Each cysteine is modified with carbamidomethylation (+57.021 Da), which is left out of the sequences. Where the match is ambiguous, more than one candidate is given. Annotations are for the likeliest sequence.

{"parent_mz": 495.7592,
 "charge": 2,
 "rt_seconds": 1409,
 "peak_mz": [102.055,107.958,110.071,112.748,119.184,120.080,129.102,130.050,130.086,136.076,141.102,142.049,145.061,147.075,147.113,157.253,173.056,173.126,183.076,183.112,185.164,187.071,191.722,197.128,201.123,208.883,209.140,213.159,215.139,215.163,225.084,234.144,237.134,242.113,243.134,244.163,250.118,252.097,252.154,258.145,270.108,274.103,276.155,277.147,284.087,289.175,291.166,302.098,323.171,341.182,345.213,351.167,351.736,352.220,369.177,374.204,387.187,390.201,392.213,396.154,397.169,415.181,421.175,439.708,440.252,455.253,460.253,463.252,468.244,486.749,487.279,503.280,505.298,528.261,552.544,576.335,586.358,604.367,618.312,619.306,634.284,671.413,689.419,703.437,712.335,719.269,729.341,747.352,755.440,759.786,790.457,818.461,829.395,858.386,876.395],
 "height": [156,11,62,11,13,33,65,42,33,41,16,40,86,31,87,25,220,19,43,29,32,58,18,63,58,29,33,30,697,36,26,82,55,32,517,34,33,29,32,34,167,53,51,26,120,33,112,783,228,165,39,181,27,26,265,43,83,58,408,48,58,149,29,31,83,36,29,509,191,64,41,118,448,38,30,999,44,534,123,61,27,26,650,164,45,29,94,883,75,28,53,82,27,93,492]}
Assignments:
147.113	y1
234.144	y2
291.166	y3
392.213	y4
463.252	y5
576.335	y6
689.419	y7
345.213	y7 2+
818.461	y8
173.056	b2
302.098	b3
415.181	b4
528.261	b5
129.102	y1-H2O
130.086	y1-NH3
374.204	y4-H2O
671.413	y7-H2O
284.087	b3-H2O
397.169	b4-H2O
145.061	a2
274.103	a3
387.187	a4
486.749	parent-H2O 2+
102.055	imm(E)
Peptide: DGEILATGSK
Confidence in the match: firm, 99%
Elemental formula: C41H71N11O17; Bond coverage: 8 of 9

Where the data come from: Sample details: run type: standard. Method used for fragmentation: HCD. No biological sample was used; the peptides were synthesised.